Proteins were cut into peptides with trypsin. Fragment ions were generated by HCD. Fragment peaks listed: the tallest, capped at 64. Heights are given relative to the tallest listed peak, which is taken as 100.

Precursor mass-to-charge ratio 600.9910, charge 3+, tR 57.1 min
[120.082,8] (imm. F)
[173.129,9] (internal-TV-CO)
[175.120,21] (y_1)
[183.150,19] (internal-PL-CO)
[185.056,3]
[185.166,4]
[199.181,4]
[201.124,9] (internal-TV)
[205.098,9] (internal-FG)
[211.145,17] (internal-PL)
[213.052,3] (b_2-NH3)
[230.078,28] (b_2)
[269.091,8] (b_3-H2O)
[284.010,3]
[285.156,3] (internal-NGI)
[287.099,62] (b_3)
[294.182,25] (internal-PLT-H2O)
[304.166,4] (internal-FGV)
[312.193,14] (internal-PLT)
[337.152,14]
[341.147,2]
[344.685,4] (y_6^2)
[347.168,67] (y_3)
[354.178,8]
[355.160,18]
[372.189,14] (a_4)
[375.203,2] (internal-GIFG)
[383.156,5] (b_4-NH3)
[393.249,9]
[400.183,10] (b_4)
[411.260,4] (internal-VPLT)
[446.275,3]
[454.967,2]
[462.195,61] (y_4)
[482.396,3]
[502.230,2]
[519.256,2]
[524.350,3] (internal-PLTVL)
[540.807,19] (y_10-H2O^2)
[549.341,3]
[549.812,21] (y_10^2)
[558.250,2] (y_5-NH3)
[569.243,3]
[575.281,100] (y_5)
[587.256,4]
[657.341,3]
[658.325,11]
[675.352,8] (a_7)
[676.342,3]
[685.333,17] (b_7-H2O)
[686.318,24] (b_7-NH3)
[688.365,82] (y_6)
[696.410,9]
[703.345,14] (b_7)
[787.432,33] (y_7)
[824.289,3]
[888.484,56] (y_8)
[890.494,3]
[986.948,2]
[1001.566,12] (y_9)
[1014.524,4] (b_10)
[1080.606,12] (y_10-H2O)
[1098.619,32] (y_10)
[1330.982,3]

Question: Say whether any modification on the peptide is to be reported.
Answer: Negative.

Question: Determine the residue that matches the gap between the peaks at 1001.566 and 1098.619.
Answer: Subtraction gives 97.053, which matches the residue mass of proline (P) (97.053).

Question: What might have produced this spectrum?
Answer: DNGIFGVPLTVLLDGDR
Estimated confidence: firm, 99%

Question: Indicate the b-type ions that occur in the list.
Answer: b2, b3, b4, b7 and b10.

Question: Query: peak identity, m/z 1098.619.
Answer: Ion y_10 is the peak at m/z 1098.619: the last 10 residues (PLTVLLDGDR), charge 1+.

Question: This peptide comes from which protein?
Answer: Rho GTPase-activating protein 28 (ARHGAP28, Q9P2N2), residues 374 to 390.